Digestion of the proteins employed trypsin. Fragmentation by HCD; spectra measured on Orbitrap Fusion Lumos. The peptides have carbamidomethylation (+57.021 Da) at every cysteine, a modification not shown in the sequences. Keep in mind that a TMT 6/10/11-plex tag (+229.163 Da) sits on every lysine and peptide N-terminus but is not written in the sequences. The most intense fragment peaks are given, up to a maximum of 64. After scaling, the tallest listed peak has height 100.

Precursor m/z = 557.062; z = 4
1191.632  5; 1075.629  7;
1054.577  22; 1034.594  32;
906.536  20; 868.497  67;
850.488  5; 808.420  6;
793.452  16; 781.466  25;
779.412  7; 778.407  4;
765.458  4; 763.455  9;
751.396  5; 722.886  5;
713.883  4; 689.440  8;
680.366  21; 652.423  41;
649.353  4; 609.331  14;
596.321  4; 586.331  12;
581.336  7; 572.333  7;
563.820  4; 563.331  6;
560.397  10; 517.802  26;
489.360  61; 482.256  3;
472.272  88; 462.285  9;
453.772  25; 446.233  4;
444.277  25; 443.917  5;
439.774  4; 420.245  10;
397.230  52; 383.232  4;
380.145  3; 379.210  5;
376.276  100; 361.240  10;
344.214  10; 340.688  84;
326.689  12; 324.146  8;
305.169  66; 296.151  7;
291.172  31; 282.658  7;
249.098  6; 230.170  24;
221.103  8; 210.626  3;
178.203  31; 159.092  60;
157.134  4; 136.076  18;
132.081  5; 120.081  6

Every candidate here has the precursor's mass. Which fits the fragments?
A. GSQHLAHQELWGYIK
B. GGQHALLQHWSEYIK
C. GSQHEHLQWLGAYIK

B, which is GGQHALLQHWSEYIK. The b and y ion matches total 3 for A, 23 for B and 3 for C.

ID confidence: 0.99
Ion assignments:
y1	376.276
b3	472.272
b5^2	340.688
y5	868.497
b4^2	305.169
y2	489.360
immonium W	159.092
b6^2	397.230
y3	652.423
b8	1034.594
b8^2	517.802
a3	444.277
y4	781.466
b7^2	453.772
cleaved tag	230.170
y6	1054.577
b5	680.366
b7	906.536
immonium Y	136.076
b6	793.452
b4	609.331
b9^2	586.331
b2	344.214
y4-H2O	763.455
internal HW	324.146
a4	581.336
internal HW-CO	296.151
internal LQH	379.210
y7	1191.632
b11^2	722.886
y5-H2O	850.488
a6	765.458
b12-H2O^2	778.407
b11-H2O^2	713.883
y7^2	596.321
b11^3	482.256
internal SEY	380.145